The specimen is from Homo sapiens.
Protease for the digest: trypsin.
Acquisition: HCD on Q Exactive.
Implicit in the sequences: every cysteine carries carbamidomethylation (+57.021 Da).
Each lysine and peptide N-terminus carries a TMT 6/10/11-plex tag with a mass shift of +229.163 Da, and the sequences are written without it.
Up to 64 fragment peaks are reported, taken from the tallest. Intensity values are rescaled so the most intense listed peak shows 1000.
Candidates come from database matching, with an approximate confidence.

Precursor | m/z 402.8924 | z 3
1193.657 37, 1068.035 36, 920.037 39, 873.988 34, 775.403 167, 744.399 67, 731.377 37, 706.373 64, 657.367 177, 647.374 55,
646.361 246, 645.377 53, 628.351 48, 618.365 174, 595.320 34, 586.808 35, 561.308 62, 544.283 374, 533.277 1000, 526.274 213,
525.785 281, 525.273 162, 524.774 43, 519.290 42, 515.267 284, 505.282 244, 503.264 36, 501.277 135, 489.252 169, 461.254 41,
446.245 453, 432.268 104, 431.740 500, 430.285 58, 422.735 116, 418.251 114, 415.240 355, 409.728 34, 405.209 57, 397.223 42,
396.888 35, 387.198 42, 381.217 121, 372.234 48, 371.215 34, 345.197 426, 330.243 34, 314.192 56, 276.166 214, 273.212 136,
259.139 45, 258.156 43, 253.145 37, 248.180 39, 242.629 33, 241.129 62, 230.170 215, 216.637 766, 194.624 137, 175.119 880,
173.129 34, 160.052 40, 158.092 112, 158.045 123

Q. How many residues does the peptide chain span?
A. Residue count: 8.

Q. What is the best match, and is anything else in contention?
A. DTSLETRR
Certainty: 99%

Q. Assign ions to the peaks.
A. 175.119 y1, 432.268 y3, 216.637 y3^2, 561.308 y4, 381.217 y6^2, 431.740 y7^2, 345.197 b1, 446.245 b2, 533.277 b3, 646.361 b4, 775.403 b5, 158.092 y1-17, 314.192 y2-17, 415.240 y3-17, 544.283 y4-17, 657.367 y5-17, 744.399 y6-17, 422.735 y7-18^2, 515.267 b3-18, 628.351 b4-18, 418.251 a2, 505.282 a3, 618.365 a4, 396.888 p-18^3, 258.156 int TR, 387.198 int ETR, 230.170 cleaved tag, 397.223 p-18^3+i

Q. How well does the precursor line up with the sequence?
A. Calculated m/z: 402.8928; error: -1.1 ppm.

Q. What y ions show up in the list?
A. y1, y3, y4, y6 and y7.